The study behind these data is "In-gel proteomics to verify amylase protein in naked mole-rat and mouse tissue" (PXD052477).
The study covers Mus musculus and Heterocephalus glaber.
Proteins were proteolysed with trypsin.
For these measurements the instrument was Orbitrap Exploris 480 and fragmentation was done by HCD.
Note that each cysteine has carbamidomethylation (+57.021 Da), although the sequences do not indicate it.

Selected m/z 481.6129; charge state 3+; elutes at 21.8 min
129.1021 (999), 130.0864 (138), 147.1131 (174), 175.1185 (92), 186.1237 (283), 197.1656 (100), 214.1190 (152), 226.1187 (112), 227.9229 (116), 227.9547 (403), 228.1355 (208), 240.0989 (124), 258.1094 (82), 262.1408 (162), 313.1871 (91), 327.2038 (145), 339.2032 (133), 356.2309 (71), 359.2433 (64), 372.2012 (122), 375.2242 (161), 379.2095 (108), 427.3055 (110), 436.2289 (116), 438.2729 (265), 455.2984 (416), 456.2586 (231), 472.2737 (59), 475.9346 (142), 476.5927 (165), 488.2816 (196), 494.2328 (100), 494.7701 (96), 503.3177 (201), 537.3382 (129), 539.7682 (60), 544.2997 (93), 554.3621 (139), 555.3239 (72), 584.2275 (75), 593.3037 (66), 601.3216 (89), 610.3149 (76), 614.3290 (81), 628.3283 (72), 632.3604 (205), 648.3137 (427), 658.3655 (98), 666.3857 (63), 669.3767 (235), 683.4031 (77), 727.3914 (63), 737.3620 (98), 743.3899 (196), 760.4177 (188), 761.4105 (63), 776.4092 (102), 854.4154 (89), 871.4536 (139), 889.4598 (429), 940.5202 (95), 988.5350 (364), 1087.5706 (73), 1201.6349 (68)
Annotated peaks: 147.11 (y1 +K); 262.14 (y2 +D); 375.22 (y3 +I); 503.32 (y4 +K); 632.36 (y5 +E); 760.42 (y6 +Q); 889.46 (y7 +E); 988.54 (y8 +V); 494.77 (y8++); 544.30 (y9++ +V); 1201.63 (y10 +N); 601.32 (y10++); 356.23 (b3 +KLN); 455.30 (b4 +V); 554.36 (b5 +V); 683.40 (b6 +E); 940.52 (b8 +QE); 129.10 (y1-H2O); 130.09 (y1-NH3); 743.39 (y6-NH3); 372.20 (y6-NH3++); 871.45 (y7-H2O); 436.23 (y7-H2O++); 339.20 (b3-NH3); 438.27 (b4-NH3); 537.34 (b5-NH3); 666.39 (b6-NH3); 427.31 (a4); 475.93 (parent-NH3+++); 186.12 (int(NV-CO)); 214.12 (int(NV)); 228.14 (int(LN)); 240.10 (int(EQ-H2O)); 258.11 (int(EQ)); 313.19 (int(NVV)); 327.20 (int(LNV))
Possible peptides:
1. KLNVVEQEKIDK (very high, 99%)
Mods: none | Chemical formula: C63H111N17O21 | Calculated mass: 1441.8140 Da | Precursor error: +2.0 ppm | Bond coverage: 10 of 11 | Organism: Heterocephalus glaber
Further peaks fit a co-eluting peptide: RGLEVNKCEIAR/3 at m/z 482.26, with 175.12 (y1); 456.26 (b4); 488.28 (y4); 555.32 (b5); 648.31 (y5); 776.41 (y6)